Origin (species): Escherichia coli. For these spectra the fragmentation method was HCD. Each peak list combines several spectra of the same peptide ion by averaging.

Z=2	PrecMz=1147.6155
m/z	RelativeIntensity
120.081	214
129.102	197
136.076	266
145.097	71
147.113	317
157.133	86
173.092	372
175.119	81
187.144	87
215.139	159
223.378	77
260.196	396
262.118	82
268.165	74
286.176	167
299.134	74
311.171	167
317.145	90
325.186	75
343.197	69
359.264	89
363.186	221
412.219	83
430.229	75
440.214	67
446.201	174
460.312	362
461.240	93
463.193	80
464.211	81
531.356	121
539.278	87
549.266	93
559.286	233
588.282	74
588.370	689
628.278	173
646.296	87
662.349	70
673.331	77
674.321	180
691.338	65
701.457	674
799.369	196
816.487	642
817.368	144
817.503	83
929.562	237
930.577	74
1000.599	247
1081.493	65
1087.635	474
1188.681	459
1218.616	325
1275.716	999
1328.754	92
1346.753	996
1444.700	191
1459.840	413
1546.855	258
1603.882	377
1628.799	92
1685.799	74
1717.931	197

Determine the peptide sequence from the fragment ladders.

With a charge of 2+, the precursor at m/z 1147.6155 amounts to 2293.216 Da as a neutral molecule.

y ions read from the C-terminal end; the starting point is water plus a proton (19.018):
y1 147.113: +128.095 = K
y2 260.196: +113.083 = L/I
y3 359.264: +99.068 = V
y4 460.312: +101.048 = T
y5 531.356: +71.044 = A
y6 588.370: +57.014 = G
y7 701.457: +113.087 = L/I
y8 816.487: +115.030 = D
y9 929.562: +113.075 = L/I
y10 1000.599: +71.037 = A
y11 1087.635: +87.036 = S
y12 1188.681: +101.046 = T
y13 1275.716: +87.035 = S
y14 1346.753: +71.037 = A
y15 1459.840: +113.087 = L/I
y16 1546.855: +87.015 = S
y17 1603.882: +57.027 = G
y18 1717.931: +114.049 = N
MH+ exceeds the last y ion by 576.29, corresponding to a gap (residues unknown)

b ions read from the N-terminal end; the starting point is a proton (1.007):
b2 173.092: +172.085 = a gap, perhaps A + T
b3 286.176: +113.084 = L/I
b4 343.197: +57.021 = G
b5 430.229: +87.032 = S
b7 691.338: +261.109 = a gap, perhaps F + N

Joining the ladders at b 430.229 and y 1717.931: 147.07 = F

These steps get as far as (172.085 Da)LGSFNGSLASTSALDLGATVLK, leaving the gaps open. L stands for leucine or isoleucine, which have the same mass.

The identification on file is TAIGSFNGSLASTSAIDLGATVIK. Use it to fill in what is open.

172.085: TA, 172.085 by calculation
Calculated mass 2293.217 Da; observed 2293.216 Da.

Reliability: 0.99
Ions assigned:
- Imm-F, 120.081
- y1-H2O, 129.102
- a2, 145.097
- y1, 147.113
- b2, 173.092
- y2, 260.196
- int. FN, 262.118
- b3-H2O, 268.165
- b3, 286.176
- b4-H2O, 325.186
- b4, 343.197
- y3, 359.264
- b5-H2O, 412.219
- b5, 430.229
- y4, 460.312
- y5, 531.356
- b6-H2O, 559.286
- y6, 588.370
- b7-H2O, 673.331
- b7-NH3, 674.321
- b7, 691.338
- y7, 701.457
- y8, 816.487
- y8 M+1, 817.503
- y9, 929.562
- y9 M+1, 930.577
- y10, 1000.599
- y11, 1087.635
- y12, 1188.681
- y13, 1275.716
- y14-H2O, 1328.754
- y14, 1346.753
- y15, 1459.840
- y16, 1546.855
- y17, 1603.882
- y18, 1717.931